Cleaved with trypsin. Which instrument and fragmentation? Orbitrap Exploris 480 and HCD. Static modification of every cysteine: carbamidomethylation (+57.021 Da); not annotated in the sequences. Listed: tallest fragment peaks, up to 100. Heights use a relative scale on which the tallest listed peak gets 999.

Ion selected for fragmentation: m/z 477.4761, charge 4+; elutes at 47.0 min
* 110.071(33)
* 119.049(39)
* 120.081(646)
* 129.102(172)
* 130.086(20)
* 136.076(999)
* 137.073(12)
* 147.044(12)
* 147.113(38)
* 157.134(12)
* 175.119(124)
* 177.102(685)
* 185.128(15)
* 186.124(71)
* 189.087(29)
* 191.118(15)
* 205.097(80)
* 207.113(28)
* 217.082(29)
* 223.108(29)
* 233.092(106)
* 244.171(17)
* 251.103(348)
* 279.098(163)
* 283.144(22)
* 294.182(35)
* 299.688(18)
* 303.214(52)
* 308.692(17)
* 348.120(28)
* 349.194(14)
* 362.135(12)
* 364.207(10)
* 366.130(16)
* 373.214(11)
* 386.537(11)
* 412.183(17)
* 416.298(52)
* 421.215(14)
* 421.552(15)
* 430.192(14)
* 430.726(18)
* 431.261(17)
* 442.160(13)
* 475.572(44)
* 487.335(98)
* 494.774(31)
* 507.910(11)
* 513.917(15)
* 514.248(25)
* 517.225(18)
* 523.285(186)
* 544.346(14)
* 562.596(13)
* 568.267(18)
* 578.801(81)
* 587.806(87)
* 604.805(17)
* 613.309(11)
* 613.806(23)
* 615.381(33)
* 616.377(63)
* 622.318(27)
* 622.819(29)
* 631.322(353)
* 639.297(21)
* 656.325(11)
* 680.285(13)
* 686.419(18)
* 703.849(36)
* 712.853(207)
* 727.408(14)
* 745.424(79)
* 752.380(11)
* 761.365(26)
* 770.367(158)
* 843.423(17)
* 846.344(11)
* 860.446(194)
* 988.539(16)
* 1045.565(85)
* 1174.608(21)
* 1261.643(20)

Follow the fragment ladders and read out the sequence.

In neutral form, the 4+ precursor at m/z 477.4761 has a mass of 1905.875 Da.

y series, read from the C-terminus, starting from water plus a proton (19.018):
y1 175.119: +156.101 = R
y2 303.214: +128.095 = K
y3 416.298: +113.084 = L/I
y4 487.335: +71.037 = A
y5 616.377: +129.042 = E
y6 745.424: +129.047 = E
y7 860.446: +115.022 = D
y8 988.539: +128.093 = K
y9 1045.565: +57.026 = G
y10 1174.608: +129.043 = E
y11 1261.643: +87.035 = S
Difference between MH+ and the last y ion: 645.24 = residues left unassigned

Together the steps give [gap 645.24]SEGKDEEALKR, with each open stretch written as its mass. Each L may be isoleucine.

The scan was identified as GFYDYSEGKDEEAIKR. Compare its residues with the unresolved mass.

The gap of 645.24 is GFYDY, calculated 645.243.
Its calculated mass is 1905.874 Da, and the precursor gives 1905.875.

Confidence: confident, 99%
Peaks accounted for:
* 136.076 = Imm-Y
* 177.102 = a2
* 120.081 = Imm-F
* 631.322 = y11^2
* 251.103 = internal-YS
* 712.853 = y12^2
* 860.446 = y7
* 523.285 = y9^2
* 279.098 = internal-YD
* 770.367 = y13^2
* 175.119 = y1
* 233.092 = internal-YS-H2O
* 487.335 = y4
* 587.806 = y10^2
* 1045.565 = y9
* 578.801 = y10-H2O^2
* 205.097 = b2
* 745.424 = y6
* 186.124 = internal-GK
* 616.377 = y5
* 303.214 = y2
* 416.298 = y3
* 475.572 = y12^3
* 703.849 = y12-H2O^2
* 494.774 = y8^2
* 189.087 = internal-SE-CO
* 622.819 = y11-H2O^2 M+1
* 223.108 = internal-YS-CO
* 217.082 = internal-SE
* 348.120 = internal-DYS-H2O
* 622.318 = y11-H2O^2
* 761.365 = y13-H2O^2
* 514.248 = y13^3 M+1
* 1174.608 = y10
* 1261.643 = y11
* 430.726 = y7^2
* 568.267 = y14^3
* 299.688 = y5-H2O^2
* 244.171 = y4^2
* 308.692 = y5^2
* 843.423 = y7-NH3
* 988.539 = y8
* 366.130 = internal-DYS
* 185.128 = internal-AI
* 513.917 = y13^3
* 421.552 = y11^3 M+1
* 421.215 = y11^3
* 727.408 = y6-H2O
* 430.192 = internal-EGKD
* 349.194 = y9^3
* 442.160 = internal-YDY
* 157.134 = internal-AI-CO
* 373.214 = y6^2
* 364.207 = y6-H2O^2